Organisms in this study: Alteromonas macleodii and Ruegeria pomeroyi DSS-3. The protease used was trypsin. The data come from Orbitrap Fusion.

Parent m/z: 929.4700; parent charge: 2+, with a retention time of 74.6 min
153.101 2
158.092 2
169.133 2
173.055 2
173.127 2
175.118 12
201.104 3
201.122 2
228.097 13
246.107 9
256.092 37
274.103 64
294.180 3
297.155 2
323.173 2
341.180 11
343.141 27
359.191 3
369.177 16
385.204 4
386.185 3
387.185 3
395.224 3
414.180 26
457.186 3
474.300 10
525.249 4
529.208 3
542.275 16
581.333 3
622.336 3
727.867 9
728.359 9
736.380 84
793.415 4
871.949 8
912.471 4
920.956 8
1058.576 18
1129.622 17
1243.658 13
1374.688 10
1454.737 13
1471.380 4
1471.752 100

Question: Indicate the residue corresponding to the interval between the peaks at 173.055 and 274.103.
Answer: The residue mass of threonine (T) is 101.048, which matches the gap of 101.048.

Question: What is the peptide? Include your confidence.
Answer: DGTIPMNAKPTEEISVR
Match confidence: 0.99
Also possible: none found

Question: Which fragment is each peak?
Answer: 1471.752 y13+, 736.380 y13++, 274.103 b3+, 256.092 b3-H2O+, 343.141 internal PMN, 414.180 internal PMNA, 1058.576 y9+, 1129.622 y10+, 542.275 internal PMNAK, 369.177 b4-H2O+, 1454.737 y13-NH3+, 1243.658 y11+, 175.118 y1+, 1374.688 y12+, 474.300 y4+, 727.867 y13-NH3++, 246.107 a3+, 871.949 y16++, 920.956 p-NH3++, 912.471 y8-H2O+, 622.336 y11++, 387.185 b4+, 359.191 a4+, 201.122 internal IS, 173.055 b2+, 173.127 internal IS-CO, 158.092 y1-NH3+

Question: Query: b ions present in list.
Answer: b2, b3 and b4.

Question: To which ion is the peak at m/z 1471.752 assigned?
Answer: At m/z 1471.752: y13+, corresponding to the last 13 residues (PMNAKPTEEISVR), charge 1+.